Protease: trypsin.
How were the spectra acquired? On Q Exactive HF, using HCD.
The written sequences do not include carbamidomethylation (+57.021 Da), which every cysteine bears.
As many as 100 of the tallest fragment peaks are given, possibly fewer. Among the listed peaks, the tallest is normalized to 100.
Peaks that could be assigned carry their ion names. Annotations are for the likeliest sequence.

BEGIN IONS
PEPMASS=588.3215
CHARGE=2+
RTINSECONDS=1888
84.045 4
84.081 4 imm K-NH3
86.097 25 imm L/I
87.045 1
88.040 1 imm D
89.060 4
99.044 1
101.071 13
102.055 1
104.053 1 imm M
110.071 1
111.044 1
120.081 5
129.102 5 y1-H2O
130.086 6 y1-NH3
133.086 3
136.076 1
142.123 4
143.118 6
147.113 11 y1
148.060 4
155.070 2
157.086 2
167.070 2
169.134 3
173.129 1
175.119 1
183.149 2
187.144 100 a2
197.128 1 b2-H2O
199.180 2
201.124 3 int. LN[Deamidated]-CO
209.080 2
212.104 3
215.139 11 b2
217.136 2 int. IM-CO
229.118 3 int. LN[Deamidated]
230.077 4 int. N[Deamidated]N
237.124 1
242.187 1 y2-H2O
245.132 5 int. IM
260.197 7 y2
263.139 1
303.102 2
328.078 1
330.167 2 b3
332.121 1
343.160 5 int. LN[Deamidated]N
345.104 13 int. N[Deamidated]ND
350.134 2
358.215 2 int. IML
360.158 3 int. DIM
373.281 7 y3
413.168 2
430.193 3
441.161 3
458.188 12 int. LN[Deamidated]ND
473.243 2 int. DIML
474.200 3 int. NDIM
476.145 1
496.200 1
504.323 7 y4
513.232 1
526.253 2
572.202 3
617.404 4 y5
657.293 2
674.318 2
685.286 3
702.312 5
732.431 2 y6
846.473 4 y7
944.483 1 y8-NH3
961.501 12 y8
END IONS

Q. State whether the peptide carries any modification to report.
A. Yes. To be listed: deamidation on N3.

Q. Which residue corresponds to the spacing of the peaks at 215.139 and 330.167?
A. The two peaks differ by 115.028; this matches asparagine (N) with deamidation, residue mass 115.027.

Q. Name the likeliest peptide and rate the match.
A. TLN[Deamidated]NDIMLIK [0.99]